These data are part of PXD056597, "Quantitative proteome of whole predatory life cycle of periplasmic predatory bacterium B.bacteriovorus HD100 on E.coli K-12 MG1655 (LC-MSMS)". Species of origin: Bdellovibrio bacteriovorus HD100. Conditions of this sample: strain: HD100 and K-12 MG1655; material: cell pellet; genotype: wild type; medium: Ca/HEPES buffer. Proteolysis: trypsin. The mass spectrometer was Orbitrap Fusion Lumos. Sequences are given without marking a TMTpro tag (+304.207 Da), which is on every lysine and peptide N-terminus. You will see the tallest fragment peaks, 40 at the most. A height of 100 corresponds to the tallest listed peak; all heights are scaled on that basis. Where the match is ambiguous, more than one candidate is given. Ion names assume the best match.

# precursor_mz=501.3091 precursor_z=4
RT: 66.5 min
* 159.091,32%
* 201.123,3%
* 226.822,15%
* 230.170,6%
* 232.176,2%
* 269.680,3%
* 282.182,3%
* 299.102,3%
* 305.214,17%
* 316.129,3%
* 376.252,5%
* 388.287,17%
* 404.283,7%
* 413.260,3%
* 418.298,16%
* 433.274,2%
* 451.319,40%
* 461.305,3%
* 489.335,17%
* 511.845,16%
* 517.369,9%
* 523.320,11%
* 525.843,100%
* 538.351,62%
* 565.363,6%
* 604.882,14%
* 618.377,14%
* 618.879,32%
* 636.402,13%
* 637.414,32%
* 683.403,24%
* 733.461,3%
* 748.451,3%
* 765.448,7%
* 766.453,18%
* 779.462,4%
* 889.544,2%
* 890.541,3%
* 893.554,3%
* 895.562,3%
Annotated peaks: 159.09 (imm. W); 269.68 (y2^2); 305.21 (tag ion); 316.13 (int. WE); 418.30 (b1); 451.32 (y1); 489.34 (b2); 525.84 (b4^2); 538.35 (y2); 618.38 (b3); 618.88 (b5^2); 637.41 (y3); 683.40 (b6^2); 748.45 (y4-H2O)
First choice: LAEKWEVSK - confident
Theoretical neutral mass: 2001.2080 Da | Precursor error: -0.4 ppm | Bonds covered: 8 of 8 | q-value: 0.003 | Protein's organism: Bdellovibrio bacteriovorus | Order taken from the database: none